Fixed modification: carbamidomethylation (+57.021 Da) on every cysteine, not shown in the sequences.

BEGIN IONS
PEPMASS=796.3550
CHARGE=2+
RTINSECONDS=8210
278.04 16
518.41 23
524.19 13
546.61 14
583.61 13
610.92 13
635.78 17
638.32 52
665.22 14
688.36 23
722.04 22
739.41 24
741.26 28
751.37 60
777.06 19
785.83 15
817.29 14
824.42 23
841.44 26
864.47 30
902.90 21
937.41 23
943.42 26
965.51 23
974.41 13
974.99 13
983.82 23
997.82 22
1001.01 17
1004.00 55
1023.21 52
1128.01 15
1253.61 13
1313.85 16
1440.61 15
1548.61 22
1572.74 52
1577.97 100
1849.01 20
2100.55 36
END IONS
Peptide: YNMDGFIINDFDK 90%
Modified residues: none | Matched intensity: 23% | Bond coverage: 4 of 12 | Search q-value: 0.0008 | From protein: Quinone interacting membrane bound oxidoreductase, subunit A (qmoA, A0A975BUM0) | Protein positions: 371-383 | Organism: Desulfonema magnum | Stretches of unproven order: Y1-N2, M3-F6, N9-K13
Labelled peaks: 751.37 is y6 | 638.32 is y5 | 864.47 is y7 | 841.44 is b7 | 937.41 is b8-17 | 824.42 is b7-17 | 278.04 is b2 | 524.19 is b4 or y4

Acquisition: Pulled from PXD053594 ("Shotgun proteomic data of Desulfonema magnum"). The biological material was derived from Desulfonema magnum str. Montpellier. The sample: material: cells; medium: benzoate; extract: whole-cell lysate, in-solution tryptic digest (shotgun). Proteins were digested with trypsin. The measurements were made on Bruker Daltonics amaZon series. Fragment m/z values are accurate only to about 0.5.